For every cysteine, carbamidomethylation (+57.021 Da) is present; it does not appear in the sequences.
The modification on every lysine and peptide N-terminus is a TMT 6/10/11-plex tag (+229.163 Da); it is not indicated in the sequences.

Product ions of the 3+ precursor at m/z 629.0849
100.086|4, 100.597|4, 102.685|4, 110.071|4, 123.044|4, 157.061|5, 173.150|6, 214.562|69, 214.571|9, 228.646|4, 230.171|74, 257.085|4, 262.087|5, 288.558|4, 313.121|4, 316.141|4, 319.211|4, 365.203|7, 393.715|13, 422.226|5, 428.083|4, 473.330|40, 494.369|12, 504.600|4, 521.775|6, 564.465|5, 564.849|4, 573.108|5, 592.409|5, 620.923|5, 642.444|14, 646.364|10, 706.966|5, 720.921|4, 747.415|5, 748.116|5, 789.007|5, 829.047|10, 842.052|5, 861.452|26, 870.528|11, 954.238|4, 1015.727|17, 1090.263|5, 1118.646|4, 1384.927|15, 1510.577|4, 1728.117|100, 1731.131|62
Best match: AKKPAGATPK - 0.90
Formula: C75[13C]16H157N17[15N]4O20 | Mass error: -0.2 ppm | Backbone bonds with an ion: 4 of 9 | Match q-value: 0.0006 | Protein match: Histone H1.5 (H1-5, P16401) | Protein positions: 131-140 | Precursor neutral mass: 1884.233 Da | Order not fixed by the main ion series: A1-K3, P4-A5, A7-T8, P9-K10
Explained peaks: 473.330: y2+, 870.528: y7+, 1015.727: b3+, 592.409: b5++, 620.923: b6++, 706.966: b8++, 230.171: intact tag

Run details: Source species: Homo sapiens. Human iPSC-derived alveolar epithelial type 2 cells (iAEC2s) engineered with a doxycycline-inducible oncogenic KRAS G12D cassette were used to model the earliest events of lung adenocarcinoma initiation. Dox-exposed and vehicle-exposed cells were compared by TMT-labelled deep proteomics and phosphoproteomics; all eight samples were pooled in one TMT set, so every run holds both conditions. Sample conditions: strain: iPSC line with NKX2-1 GFP and SFTPC tdTomato reporters; material: iPSC-derived alveolar epithelial type 2 cells; genotype: doxycycline-inducible KRAS G12D in AAVS1; extract: whole proteome; tmt mix: doxycycline vs vehicle. Proteins were cut into peptides with trypsin. Data acquired on Q Exactive HF-X. Where isotope peaks gave a fragment's charge, it was converted to its singly charged m/z.